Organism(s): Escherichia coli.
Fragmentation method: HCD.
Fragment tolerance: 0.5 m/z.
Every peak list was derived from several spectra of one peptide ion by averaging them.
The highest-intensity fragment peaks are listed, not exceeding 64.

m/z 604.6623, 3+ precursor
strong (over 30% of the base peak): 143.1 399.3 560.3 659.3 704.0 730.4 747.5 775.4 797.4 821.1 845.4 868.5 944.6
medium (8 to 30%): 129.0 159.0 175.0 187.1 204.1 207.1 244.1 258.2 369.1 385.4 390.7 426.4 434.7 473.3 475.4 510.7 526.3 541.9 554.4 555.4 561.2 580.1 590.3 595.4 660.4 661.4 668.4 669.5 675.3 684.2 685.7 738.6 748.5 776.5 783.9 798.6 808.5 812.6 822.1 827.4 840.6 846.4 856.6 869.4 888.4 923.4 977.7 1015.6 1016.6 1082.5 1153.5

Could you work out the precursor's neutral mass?
1810.965 Da, the result of (m/z minus 1.00728) times 3.

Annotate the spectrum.
y1 +R (175.0), y4 +NAI (473.3), y5 +S (560.3), y6 +V (659.3), y7 +A (730.4), y8 +D (845.4), y9 +V (944.6), y10 +A (1015.6), b3 +RVI (369.1), b5 +GQ (554.4), b6 +N (668.4), b7 +E (797.4), b7 2+ (399.3), b8 +A (868.5), b8 2+ (434.7), b10 +VD (1082.5), b10 2+ (541.9), b11 +A (1153.5), y8-H2O (827.4), b9-H2O 2+ (475.4), b13-H2O 2+ (661.4), a5 (526.3), a1 or b2 2+ (129.0), b5 13C (555.4), y5 13C (561.2), y6 13C (660.4), b6 13C (669.5), b7 13C (798.6), y8 13C (846.4), b8 13C (869.4)

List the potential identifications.
1. RVIGQNEAVDAVSNAIR (confidence 99%)

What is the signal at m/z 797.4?
The peak at m/z 797.4 is b7: the first 7 residues (RVIGQNE), charge 1+.

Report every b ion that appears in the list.
b3, b5, b6, b7, b8, b10 and b11.

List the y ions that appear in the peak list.
y1, y4, y5, y6, y7, y8, y9 and y10.